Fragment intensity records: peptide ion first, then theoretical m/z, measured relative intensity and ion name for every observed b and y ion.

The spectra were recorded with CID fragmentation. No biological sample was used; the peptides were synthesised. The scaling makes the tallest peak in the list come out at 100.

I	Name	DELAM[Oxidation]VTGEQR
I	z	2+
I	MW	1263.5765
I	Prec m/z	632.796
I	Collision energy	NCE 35
   Ion m/z  intensity annotation
--------------------------------
   245.077         25        b2+
   303.178         20        y2+
   358.161         30        b3+
   418.700          5       y7++
   429.198         24        b4+
   432.220         14        y3+
   454.219          7       y8++
   489.242         89        y4+
   510.761         55       y9++
   575.282          3      y10++
   576.233         28        b5+
   590.289        100        y5+
   675.302         51        b6+
   689.358         56        y6+
   776.349         51        b7+
   833.371          8        b8+
   836.393         73        y7+
   907.430         64        y8+
   962.414         18        b9+
  1020.514         10        y9+
  1090.472         11       b10+

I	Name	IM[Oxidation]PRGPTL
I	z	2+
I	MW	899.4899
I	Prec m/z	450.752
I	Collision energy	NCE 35
   Ion m/z  intensity annotation
--------------------------------
   261.127         19        b2+
   320.692          2       y6++
   358.180          1        b3+
   385.205          7       b7++
   394.210          6       y7++
   640.378        100        y6+
   769.403          2        b7+
   787.413          2        y7+

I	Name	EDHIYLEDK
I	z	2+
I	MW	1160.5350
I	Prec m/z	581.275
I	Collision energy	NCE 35
   Ion m/z  intensity annotation
--------------------------------
   245.077          3        b2+
   262.140         41        y2+
   382.136         16        b3+
   391.182          7        y3+
   450.709          3       b7++
   459.240        100       y7++
   495.220         13        b4+
   504.266         20        y4+
   508.222          4       b8++
   516.753         20       y8++
   658.283          7        b5+
   667.330         77        y5+
   771.367          9        b6+
   780.414         32        y6+
   900.410         33        b7+
   917.473          6        y7+
  1015.437         11        b8+

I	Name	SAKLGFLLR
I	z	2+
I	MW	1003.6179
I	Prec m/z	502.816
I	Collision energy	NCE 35
   Ion m/z  intensity annotation
--------------------------------
   175.119          4        y1+
   200.631          1       b4++
   287.171          7        b3+
   288.203          4        y2+
   400.255         36        b4+
   401.287         12        y3+
   415.760          6       b8++
   423.782         73       y7++
   457.277          5        b5+
   459.300          7       y8++
   548.355         10        y4+
   604.345          4        b6+
   605.377        100        y5+
   717.429          3        b7+
   718.461         76        y6+
   830.513          4        b8+
   846.556          6        y7+

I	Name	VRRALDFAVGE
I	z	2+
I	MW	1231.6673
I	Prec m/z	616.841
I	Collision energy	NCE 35
   Ion m/z  intensity annotation
--------------------------------
   205.082          5        y2+
   256.177          2        b2+
   298.703          4       b5++
   304.150         11        y3+
   356.217        100       b6++
   375.187          5        y4+
   412.278          3        b3+
   429.751         10       b7++
   465.269         29       b8++
   483.315          4        b4+
   489.256          2       y9++
   514.804         30       b9++
   522.256         34        y5+
   543.314         23      b10++
   567.307          4      y10++
   596.399         15        b5+
   637.283          2        y6+
   711.426         64        b6+
   750.367          1        y7+
   821.404          2        y8+
   858.494          7        b7+
   929.532          2        b8+
   977.505          4        y9+
  1028.600          1        b9+

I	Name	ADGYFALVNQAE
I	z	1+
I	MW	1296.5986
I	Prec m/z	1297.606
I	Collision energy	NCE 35
   Ion m/z  intensity annotation
--------------------------------
   461.199          5        y4+
   554.225          3        b5+
   560.267          4        y5+
   625.262          4        b6+
   673.352         14        y6+
   738.346         26        b7+
   744.389         11        y7+
   837.414         68        b8+
   891.457          9        y8+
   951.457         20        b9+
  1054.520          1        y9+
  1079.516         71       b10+
  1111.542          5       y10+
  1150.553        100       b11+
  1226.569          3       y11+

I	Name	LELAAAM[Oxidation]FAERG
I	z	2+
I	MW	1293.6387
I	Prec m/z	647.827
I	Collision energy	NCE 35
   Ion m/z  intensity annotation
--------------------------------
   232.140          9        y2+
   243.134         25        b2+
   356.218         16        b3+
   361.183         22        y3+
   399.184          6       y7++
   427.255         16        b4+
   432.220         19        y4+
   434.703          5       y8++
   470.221         10       y9++
   498.292         19        b5+
   526.763         47      y10++
   569.329         19        b6+
   579.289         28        y5+
   591.285         11      y11++
   610.311        100      b11++
   716.365         15        b7+
   726.324         38        y6+
   797.361         75        y7+
   863.433         13        b8+
   868.398         62        y8+
   934.470         23        b9+
   939.435         44        y9+
  1052.519         32       y10+
  1063.513         15       b10+

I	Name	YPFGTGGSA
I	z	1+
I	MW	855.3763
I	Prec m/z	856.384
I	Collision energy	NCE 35
   Ion m/z  intensity annotation
--------------------------------
   261.123          6        b2+
   291.130          1        y4+
   392.178          7        y5+
   408.192         29        b3+
   449.199         35        y6+
   465.213         25        b4+
   566.261         40        b5+
   596.267         48        y7+
   623.282         32        b6+
   680.304         23        b7+
   693.320        100        y8+
   767.336         55        b8+

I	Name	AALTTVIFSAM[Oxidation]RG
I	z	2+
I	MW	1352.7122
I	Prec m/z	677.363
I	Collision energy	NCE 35
   Ion m/z  intensity annotation
--------------------------------
   232.140          4        y2+
   256.166          4        b3+
   357.213          5        b4+
   379.176         18        y3+
   450.213         30        y4+
   458.261          9        b5+
   499.260          2       y9++
   537.245         63        y5+
   549.784          5      y10++
   557.329         40        b6+
   606.326         14      y11++
   639.847         47      b12++
   641.845         12      y12++
   670.413          2        b7+
   684.313         47        y6+
   797.397        100        y7+
   817.482         25        b8+
   896.466         26        y8+
   904.514         14        b9+
   975.551          5       b10+
   997.514         18        y9+
  1098.561          9       y10+
  1122.586         11       b11+

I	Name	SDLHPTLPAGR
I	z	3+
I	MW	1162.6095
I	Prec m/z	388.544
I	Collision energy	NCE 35
   Ion m/z  intensity annotation
--------------------------------
   175.119          7        y1+
   200.619        100       y4++
   203.066         16        b2+
   232.140          7        y2+
   257.161          2       y5++
   303.178         21        y3+
   316.150          2        b3+
   326.158          3       b6++
   356.211         12       y7++
   382.701         10       b7++
   400.230         72        y4+
   424.741          7       y8++
   431.227          3       b8++
   453.209          5        b4+
   466.745          3       b9++
   481.283         58       y9++
   513.314          2        y5+
   538.796          7      y10++
   651.310          8        b6+
   711.415          6        y7+
   764.394         34        b7+